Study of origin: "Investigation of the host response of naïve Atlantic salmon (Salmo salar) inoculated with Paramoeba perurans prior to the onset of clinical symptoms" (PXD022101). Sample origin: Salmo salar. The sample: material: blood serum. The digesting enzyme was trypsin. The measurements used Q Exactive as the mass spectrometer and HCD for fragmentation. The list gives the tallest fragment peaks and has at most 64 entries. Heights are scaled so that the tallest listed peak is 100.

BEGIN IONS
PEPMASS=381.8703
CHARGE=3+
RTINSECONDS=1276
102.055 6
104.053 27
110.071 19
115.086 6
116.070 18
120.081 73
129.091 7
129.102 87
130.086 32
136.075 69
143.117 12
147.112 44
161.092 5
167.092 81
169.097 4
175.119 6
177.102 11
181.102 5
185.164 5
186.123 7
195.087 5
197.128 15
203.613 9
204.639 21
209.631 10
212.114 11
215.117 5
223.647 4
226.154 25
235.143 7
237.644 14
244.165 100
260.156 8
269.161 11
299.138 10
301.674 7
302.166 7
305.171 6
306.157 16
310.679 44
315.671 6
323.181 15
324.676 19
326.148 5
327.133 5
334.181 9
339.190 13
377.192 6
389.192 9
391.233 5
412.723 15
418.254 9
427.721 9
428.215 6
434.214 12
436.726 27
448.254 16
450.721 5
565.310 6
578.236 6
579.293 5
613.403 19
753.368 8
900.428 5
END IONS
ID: H[Carbamidomethyl]KLEMGFPK, probability 60%; else HK[Carbamidomethyl]LEMGFPK, probability 20%; else [Carbamidomethyl]-HKLEMGFPK, probability 5%
Taxon: Salmo salar; Observed mass: 1142.589 Da
Ion assignments under the best match:
- 102.055: Imm-E
- 104.053: Imm-M
- 110.071: Imm-H
- 120.081: Imm-F
- 129.102: y1-H2O+
- 130.086: y1-NH3+
- 147.112: y1+
- 167.092: a1+
- 209.631: b3-H2O++
- 226.154: y2-H2O+
- 244.165: y2+
- 305.171: b2-H2O+
- 306.157: b2-NH3+
- 323.181: b2+
- 377.192: b6++
- 391.233: y3+
- 418.254: b3-H2O+
- 448.254: y4+
- 450.721: b7++
- 565.310: b4+
- 579.293: y5+
- 753.368: b6+